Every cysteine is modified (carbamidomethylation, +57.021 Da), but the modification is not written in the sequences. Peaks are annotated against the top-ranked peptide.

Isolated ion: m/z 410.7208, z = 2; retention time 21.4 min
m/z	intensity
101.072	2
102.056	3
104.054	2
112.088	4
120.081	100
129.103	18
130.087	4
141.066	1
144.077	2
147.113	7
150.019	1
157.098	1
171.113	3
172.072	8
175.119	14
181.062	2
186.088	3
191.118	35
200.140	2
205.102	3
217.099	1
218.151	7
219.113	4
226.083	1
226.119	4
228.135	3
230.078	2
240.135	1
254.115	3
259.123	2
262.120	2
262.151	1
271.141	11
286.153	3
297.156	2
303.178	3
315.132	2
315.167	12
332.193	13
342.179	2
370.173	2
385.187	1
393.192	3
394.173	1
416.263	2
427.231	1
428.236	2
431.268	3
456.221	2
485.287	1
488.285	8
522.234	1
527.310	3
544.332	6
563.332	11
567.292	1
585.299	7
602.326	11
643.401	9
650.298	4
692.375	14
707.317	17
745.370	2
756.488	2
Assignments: 147.113 y1; 218.151 y2; 332.193 y3; 431.268 y4; 488.285 y5; 602.326 y6; 219.113 b2; 129.103 y1-H2O; 130.087 y1-NH3; 200.140 y2-H2O; 315.167 y3-NH3; 585.299 y6-NH3; 191.118 a2; 144.077 NG-CO internal; 157.098 GV internal; 172.072 NG internal; 186.088 NA internal; 262.120 FN internal; 271.141 NGV internal; 342.179 GVNA internal; 120.081 immonium F
Peptide call: AFNGVNAK (99%)
Explained intensity: 64%
Bonds covered: 6 of 7
Source protein: Leucine Rich Repeat protein (FUT82_15790, A0A0B7H2V0)
Stretches of unproven order: A1-F2
Probable co-eluting peptide: LGGAEMSR, 2+, precursor 410.70. Ions: 171.113 b2; 175.119 y1; 228.135 b3; 262.151 y2; 393.192 y3; 522.234 y4; 650.298 y6; 707.317 y7

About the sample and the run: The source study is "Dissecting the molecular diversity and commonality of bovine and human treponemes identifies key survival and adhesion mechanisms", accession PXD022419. Experimental condition: material: cell pellet. Digestion was done with trypsin. Spectrometer: Q Exactive.